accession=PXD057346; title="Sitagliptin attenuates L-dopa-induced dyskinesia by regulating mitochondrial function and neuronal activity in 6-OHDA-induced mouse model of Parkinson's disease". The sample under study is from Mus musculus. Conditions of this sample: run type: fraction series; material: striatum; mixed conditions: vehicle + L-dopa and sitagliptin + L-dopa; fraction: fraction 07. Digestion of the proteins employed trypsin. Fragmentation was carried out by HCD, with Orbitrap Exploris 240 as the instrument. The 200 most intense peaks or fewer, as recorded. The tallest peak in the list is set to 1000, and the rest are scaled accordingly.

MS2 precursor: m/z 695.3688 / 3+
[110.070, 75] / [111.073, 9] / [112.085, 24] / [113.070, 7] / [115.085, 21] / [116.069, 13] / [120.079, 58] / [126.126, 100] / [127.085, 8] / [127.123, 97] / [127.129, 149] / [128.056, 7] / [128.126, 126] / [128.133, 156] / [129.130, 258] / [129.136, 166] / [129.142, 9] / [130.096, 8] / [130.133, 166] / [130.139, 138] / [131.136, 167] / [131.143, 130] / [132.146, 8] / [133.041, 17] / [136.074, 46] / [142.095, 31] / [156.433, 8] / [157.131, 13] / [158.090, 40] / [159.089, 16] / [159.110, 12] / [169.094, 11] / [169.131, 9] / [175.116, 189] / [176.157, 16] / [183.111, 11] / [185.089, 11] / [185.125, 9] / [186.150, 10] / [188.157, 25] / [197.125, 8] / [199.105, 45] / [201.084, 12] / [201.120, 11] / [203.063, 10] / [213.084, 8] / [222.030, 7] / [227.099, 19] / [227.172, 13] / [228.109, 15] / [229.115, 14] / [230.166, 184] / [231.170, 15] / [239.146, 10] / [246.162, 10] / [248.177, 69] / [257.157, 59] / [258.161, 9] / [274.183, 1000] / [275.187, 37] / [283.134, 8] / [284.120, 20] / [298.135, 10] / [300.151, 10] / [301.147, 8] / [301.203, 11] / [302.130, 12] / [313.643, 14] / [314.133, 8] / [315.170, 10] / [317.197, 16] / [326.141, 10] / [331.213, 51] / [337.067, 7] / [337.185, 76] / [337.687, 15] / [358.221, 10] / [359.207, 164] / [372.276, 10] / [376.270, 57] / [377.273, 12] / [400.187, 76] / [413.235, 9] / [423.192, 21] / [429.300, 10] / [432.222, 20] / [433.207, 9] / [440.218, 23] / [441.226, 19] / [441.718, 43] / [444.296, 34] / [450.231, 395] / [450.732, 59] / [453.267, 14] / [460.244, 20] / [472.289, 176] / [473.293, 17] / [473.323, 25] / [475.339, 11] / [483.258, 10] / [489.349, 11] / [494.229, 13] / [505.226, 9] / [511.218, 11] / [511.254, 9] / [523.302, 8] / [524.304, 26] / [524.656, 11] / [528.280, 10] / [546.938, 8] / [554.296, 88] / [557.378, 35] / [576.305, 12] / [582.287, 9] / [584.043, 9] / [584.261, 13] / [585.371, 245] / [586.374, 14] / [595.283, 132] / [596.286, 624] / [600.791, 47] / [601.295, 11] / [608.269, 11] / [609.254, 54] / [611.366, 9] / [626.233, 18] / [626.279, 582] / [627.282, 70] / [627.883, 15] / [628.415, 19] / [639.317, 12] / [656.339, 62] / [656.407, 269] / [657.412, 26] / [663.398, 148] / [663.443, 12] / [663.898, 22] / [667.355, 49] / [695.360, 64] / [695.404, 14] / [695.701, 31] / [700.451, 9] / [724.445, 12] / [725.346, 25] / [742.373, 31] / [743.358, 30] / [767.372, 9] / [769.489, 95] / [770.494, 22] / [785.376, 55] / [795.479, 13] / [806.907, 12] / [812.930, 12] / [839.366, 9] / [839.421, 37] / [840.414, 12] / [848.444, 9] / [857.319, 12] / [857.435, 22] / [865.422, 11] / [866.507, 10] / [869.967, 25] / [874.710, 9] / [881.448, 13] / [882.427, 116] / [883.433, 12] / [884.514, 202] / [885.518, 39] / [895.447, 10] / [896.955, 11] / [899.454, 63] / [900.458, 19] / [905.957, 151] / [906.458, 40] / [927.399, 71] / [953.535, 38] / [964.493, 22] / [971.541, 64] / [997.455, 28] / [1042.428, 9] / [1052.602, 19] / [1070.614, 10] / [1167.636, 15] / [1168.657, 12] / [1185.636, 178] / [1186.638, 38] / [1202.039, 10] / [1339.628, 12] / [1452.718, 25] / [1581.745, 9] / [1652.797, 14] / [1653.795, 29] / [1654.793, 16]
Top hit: (tmt)-ELLALDSVDPEGRADVR [99%]
Molecular formula: C86[13C]4H151N24[15N]O31; Calculated mass: 2083.1112 Da; Error: -12.8 ppm; Organism: Mus musculus; Precursor neutral mass: 2083.085 Da
Identified fragments: imm. R-NH3 at 112.085, tag reporter at 126.126, tag reporter at 127.123, tag reporter at 127.129, tag reporter at 128.126, tag reporter at 128.133, tag reporter at 129.130, tag reporter at 129.136, tag reporter at 129.142, tag reporter at 130.133, tag reporter at 130.139, tag reporter at 131.136, tag reporter at 131.143, tag reporter 13C at 132.146, internal LA-CO at 157.131, y(1)-NH3+ at 158.090, y(1)+ at 175.116, internal DP-CO at 185.089, internal LA at 185.125, internal PE-CO at 199.105, internal LD-CO at 201.120, internal DS at 203.063, internal DP at 213.084, internal PE at 227.099, internal LL at 227.172, internal LD at 229.115, tag ion at 230.166, tag ion 13C at 231.170, y(2)-NH3+ at 257.157, y(2)-NH3+ 13C at 258.161, y(2)+ at 274.183, y(2)+ 13C at 275.187, internal PEG at 284.120, internal ALD at 300.151, internal DSV at 302.130, a(1)+ at 331.213, y(6)++ at 337.185, y(6)++ 13C at 337.687, b(1)+ at 359.207, internal GRAD at 400.187, internal LALD at 413.235, internal PEGR at 440.218, y(8)-NH3++ at 441.718, a(2)+ at 444.296, y(8)++ at 450.231, y(8)++ 13C at 450.732, y(4)+ at 460.244, b(2)+ at 472.289, b(2)+ 13C at 473.293, internal PEGRA at 511.254, a(3)+ at 557.378, b(3)+ at 585.371, b(3)+ 13C at 586.374, y(11)++ at 600.791, y(11)++ 13C at 601.295, internal PEGRAD at 626.279, internal PEGRAD 13C at 627.282, a(4)+ at 628.415, y(6)-NH3+ at 656.339, b(4)+ at 656.407, b(4)+ 13C at 657.412, b(5)+ at 769.489, b(5)+ 13C at 770.494, y(7)-NH3+ at 785.376, y(15)++ at 806.907, b(13)++ at 812.930, b(14)++ at 848.444, b(6)-H2O+ at 866.507, y(8)-H2O+ at 881.448, y(8)-NH3+ at 882.427, y(8)-NH3+ 13C at 883.433, b(6)+ at 884.514, b(6)+ 13C at 885.518, b(15)-H2O++ at 896.955, y(8)+ at 899.454, y(8)+ 13C at 900.458, b(15)++ at 905.957, b(15)++ 13C at 906.458, b(7)-H2O+ at 953.535, b(7)+ at 971.541, y(9)-NH3+ at 997.455, b(8)-H2O+ at 1052.602, b(8)+ at 1070.614, b(9)-H2O+ at 1167.636, b(9)+ at 1185.636, b(9)+ 13C at 1186.638